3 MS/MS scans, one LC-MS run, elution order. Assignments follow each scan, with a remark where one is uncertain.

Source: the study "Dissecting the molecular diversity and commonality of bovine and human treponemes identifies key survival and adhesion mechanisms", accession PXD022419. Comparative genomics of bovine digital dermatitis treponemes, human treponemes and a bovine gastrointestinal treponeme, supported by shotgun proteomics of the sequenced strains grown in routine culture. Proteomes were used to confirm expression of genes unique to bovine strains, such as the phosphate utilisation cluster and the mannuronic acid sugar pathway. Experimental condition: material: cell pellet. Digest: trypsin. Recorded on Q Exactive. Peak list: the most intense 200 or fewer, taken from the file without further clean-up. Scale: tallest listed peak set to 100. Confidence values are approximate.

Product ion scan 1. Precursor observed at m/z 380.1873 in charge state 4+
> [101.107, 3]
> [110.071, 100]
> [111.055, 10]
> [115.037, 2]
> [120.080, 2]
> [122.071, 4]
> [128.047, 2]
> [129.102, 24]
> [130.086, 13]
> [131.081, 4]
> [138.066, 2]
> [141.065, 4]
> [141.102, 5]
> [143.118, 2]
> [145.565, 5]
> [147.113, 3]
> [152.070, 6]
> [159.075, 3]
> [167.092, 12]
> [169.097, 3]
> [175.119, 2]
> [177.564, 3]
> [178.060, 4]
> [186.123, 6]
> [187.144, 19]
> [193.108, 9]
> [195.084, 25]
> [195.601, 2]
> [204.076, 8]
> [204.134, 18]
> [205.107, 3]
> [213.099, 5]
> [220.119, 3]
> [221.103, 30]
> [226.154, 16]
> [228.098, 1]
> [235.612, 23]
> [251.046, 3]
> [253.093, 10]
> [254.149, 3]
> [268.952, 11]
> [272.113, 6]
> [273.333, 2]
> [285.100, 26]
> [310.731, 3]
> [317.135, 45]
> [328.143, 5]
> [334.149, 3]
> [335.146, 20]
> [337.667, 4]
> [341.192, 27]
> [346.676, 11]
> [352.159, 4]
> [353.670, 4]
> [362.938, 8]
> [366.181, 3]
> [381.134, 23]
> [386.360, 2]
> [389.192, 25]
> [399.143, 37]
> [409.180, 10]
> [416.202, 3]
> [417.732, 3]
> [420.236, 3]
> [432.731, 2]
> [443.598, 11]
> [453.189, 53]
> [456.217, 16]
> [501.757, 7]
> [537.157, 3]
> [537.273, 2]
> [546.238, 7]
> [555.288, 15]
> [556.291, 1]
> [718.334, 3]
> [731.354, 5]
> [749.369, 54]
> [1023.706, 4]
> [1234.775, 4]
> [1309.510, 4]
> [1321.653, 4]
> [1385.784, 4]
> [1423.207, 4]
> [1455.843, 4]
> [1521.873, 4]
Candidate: HM[+15.9949]NVGTIGHVDHGK, probability 99%
Bond coverage: 9 of 13 | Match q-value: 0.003 | Specificity: one end was not made by the enzyme | Order not fixed by the main ion series: H1-M2, V4-I7
Peak identities: 147.113 = y1 | 204.134 = y2 | 341.192 = y3 | 456.217 = y4 | 555.288 = y5 | 346.676 = y6++ | 749.369 = y7 | 285.100 = b2 | 399.143 = b3 | 129.102 = y1-H2O | 130.086 = y1-NH3 | 186.123 = y2-H2O | 537.273 = y5-H2O | 337.667 = y6-H2O++ | 731.354 = y7-H2O | 366.181 = y7-H2O++ | 501.757 = y10-H2O++ | 221.103 = b2-CH4SO | 335.146 = b3-CH4SO | 352.159 = internal HVD | 409.180 = internal GHVD | 101.107 = immonium K | 110.071 = immonium H | 556.291 = y5 isotope

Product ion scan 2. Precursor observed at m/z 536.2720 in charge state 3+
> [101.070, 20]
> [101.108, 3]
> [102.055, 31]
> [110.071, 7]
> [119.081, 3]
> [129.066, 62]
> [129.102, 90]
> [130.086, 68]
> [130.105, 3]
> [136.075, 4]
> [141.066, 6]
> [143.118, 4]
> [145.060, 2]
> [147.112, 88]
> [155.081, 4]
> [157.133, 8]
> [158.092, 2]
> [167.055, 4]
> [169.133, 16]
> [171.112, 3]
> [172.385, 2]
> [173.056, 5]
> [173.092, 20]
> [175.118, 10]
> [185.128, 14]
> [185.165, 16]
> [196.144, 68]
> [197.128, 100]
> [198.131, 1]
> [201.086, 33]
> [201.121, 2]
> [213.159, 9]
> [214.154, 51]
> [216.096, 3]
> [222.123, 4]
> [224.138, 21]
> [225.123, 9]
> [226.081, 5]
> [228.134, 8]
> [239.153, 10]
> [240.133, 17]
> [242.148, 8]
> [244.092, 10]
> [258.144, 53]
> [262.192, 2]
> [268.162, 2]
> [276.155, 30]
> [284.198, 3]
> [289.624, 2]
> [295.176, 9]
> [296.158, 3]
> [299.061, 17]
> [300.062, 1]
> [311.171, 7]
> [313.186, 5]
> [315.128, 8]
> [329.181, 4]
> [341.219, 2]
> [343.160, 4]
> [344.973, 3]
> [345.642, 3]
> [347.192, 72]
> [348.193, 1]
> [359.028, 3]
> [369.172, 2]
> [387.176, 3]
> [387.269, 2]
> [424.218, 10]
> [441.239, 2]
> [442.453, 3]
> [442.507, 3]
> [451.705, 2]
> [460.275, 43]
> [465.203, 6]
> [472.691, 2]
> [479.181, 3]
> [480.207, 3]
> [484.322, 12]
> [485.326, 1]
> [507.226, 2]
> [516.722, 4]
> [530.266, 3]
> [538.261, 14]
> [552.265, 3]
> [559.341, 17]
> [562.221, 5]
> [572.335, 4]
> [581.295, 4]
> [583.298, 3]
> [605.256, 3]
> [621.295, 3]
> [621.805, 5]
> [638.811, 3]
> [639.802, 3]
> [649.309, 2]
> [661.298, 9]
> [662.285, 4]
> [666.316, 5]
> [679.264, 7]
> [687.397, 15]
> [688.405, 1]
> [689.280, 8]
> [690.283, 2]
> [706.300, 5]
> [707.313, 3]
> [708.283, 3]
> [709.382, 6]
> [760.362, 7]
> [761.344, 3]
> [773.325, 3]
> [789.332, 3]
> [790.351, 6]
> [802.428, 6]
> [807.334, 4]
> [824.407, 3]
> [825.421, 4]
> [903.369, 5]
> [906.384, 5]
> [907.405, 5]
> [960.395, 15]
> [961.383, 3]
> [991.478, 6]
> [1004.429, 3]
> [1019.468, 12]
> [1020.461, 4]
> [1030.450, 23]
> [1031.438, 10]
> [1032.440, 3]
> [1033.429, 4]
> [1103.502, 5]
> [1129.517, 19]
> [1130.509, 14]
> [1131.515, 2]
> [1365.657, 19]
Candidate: QIAENAGVDGAVIAEK, carrying a sodium ion in place of a proton (+21.982 Da) at an undetermined site, probability 90%
Peak identities: 147.112 = y1 | 276.155 = y2 | 347.192 = y3 | 460.275 = y4 | 559.341 = y5 | 687.397 = y7 | 824.407 = y8 | 583.298 = y12++ | 1365.657 = y14 | 242.148 = b2 | 313.186 = b3 | 129.102 = y1-H2O | 130.086 = y1-NH3 | 258.144 = y2-H2O | 329.181 = y3-H2O | 638.811 = y13-H2O++ | 224.138 = b2-H2O | 225.123 = b2-NH3 | 295.176 = b3-H2O | 296.158 = b3-NH3 | 424.218 = b4-H2O | 538.261 = b5-H2O | 666.316 = b7-H2O | 903.369 = b9-NH3 | 960.395 = b10-NH3 | 1030.450 = b11-H2O | 1031.438 = b11-NH3 | 1129.517 = b12-H2O | 101.070 = a1 | 214.154 = a2 | 530.266 = precursor-H2O+++ | 129.066 = internal AG | 143.118 = internal AV-CO | 157.133 = internal IA-CO | 171.112 = internal AV | 173.092 = internal AE-CO | 185.128 = internal IA | 185.165 = internal VI-CO | 201.086 = internal AE | 213.159 = internal VI | 216.096 = internal EN-CO | 226.081 = internal EN-H2O | 228.134 = internal AGV | 244.092 = internal EN | 284.198 = internal AVI | 315.128 = internal AEN | 341.219 = internal GAVI | 101.108 = immonium K | 102.055 = immonium E | 130.105 = y1-H2O isotope | 348.193 = y3 isotope | 688.405 = y7 isotope | 1032.440 = b11-NH3 isotope

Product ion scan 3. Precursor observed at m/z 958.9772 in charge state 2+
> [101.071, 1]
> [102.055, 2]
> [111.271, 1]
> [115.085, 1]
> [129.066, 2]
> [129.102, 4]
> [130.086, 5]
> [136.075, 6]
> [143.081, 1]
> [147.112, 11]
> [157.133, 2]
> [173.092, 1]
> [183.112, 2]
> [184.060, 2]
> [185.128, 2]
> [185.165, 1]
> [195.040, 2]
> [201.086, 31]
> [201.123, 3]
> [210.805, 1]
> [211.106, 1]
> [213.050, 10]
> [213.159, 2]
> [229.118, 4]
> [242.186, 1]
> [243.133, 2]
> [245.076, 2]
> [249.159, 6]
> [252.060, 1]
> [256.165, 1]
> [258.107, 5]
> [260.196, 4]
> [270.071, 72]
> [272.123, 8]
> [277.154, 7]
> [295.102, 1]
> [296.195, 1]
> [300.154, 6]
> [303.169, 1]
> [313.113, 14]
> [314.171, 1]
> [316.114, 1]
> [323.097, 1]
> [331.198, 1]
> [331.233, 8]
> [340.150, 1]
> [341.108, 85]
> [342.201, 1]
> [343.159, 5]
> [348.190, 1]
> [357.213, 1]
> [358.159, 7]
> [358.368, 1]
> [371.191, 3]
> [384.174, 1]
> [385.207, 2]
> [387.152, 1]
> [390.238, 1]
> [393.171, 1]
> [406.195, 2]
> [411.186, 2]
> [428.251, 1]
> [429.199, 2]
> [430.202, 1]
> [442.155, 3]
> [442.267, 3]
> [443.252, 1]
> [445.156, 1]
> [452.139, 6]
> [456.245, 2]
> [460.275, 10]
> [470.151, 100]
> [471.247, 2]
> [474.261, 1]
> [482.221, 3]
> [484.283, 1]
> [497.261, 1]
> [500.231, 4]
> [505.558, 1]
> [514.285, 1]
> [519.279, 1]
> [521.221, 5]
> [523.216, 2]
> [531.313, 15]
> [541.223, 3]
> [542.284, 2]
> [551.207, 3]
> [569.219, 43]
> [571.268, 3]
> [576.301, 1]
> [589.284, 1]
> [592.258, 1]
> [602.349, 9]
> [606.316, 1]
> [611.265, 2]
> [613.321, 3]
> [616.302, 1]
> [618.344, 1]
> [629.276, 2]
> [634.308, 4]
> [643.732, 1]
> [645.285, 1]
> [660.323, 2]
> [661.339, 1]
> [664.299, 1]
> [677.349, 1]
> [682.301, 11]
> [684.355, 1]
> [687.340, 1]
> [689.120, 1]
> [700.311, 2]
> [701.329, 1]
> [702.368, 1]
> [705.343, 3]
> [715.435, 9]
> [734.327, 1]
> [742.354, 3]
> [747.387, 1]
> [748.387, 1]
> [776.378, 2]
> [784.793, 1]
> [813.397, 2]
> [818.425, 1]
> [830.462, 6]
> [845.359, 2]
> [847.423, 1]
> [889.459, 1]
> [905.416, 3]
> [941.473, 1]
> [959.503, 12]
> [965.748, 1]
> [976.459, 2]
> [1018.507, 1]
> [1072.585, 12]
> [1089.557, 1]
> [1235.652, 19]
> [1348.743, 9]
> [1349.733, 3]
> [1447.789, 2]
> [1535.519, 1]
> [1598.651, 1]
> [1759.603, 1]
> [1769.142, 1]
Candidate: DN[-17.0265]GAEVLYLEDLAAEAIK, probability 75% or something unlisted, probability 25%
Peak identities: 147.112 = y1 | 260.196 = y2 | 331.233 = y3 | 460.275 = y4 | 531.313 = y5 | 602.349 = y6 | 715.435 = y7 | 830.462 = y8 | 1072.585 = y10 | 1235.652 = y11 | 1348.743 = y12 | 1447.789 = y13 | 213.050 = b2 | 270.071 = b3 | 341.108 = b4 | 470.151 = b5 | 569.219 = b6 | 682.301 = b7 | 845.359 = b8 | 129.102 = y1-H2O | 130.086 = y1-NH3 | 242.186 = y2-H2O | 442.267 = y4-H2O | 443.252 = y4-NH3 | 514.285 = y5-NH3 | 471.247 = y9-H2O++ | 195.040 = b2-H2O | 252.060 = b3-H2O | 323.097 = b4-H2O | 452.139 = b5-H2O | 551.207 = b6-H2O | 313.113 = a4 | 442.155 = a5 | 541.223 = a6 | 101.071 = internal GA-CO | 115.085 = internal AA-CO | 129.066 = internal GA | 143.081 = internal AA | 157.133 = internal LA-CO | 173.092 = internal AE-CO | 185.128 = internal LA | 185.165 = internal VL-CO | 201.086 = internal AE | 201.123 = internal EV-CO | 211.106 = internal EV-H2O | 213.159 = internal VL | 229.118 = internal EV | 243.133 = internal LE | 245.076 = internal ED | 249.159 = internal LY-CO | 256.165 = internal LAA | 258.107 = internal GAE | 272.123 = internal AAE | 277.154 = internal LY | 300.154 = internal AEV | 314.171 = internal EAI | 340.150 = internal LED-H2O | 342.201 = internal EVL | 343.159 = internal AAEA | 358.159 = internal LED | 371.191 = internal DLAA | 385.207 = internal LAAE | 390.238 = internal LYL | 406.195 = internal YLE | 429.199 = internal EDLA | 519.279 = internal LYLE | 521.221 = internal YLED | 102.055 = immonium E | 136.075 = immonium Y | 430.202 = internal EDLA isotope